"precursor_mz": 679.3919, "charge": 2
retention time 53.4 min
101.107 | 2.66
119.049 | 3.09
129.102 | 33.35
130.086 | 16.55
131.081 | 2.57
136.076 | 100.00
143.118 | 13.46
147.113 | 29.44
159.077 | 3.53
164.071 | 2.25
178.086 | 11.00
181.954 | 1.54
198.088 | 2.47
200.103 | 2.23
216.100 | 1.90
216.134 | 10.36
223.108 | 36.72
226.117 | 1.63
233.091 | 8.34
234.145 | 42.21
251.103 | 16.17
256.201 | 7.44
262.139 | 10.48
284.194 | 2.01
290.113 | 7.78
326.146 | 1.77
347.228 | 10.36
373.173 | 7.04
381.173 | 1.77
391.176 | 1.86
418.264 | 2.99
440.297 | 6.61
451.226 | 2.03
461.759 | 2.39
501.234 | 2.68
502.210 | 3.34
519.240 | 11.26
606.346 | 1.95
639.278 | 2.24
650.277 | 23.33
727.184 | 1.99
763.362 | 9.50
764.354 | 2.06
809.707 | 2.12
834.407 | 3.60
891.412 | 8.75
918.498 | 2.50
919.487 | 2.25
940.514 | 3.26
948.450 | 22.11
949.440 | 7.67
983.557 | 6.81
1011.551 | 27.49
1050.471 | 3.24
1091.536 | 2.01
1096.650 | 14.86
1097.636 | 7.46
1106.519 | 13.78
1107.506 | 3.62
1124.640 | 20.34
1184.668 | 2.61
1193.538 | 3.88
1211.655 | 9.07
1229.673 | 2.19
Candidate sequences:
1) (cam)-LLRPNTTSALSK	70%
What each peak is: 101.107 = K immonium | 129.102 = y1-H2O | 130.086 = y1-NH3 | 143.118 = a1 | 147.113 = y1 | 216.134 = y2-H2O | 234.145 = y2 | 256.201 = a2 | 284.194 = b2 | 347.228 = y3 | 418.264 = y4 | 440.297 = b3 | 461.759 = b8-H2O^2 | 606.346 = y6 | 918.498 = y9 | 940.514 = b8 | 983.557 = a9 | 1011.551 = b9 | 1096.650 = a10 | 1124.640 = b10

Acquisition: Bacterial cell lysates digested with trypsin, with phosphopeptide analysis; LC-MS/MS on Q Exactive and TripleTOF 5600 instruments. Conditions of this sample: organism: Helicobacter pylori. The protease used was trypsin.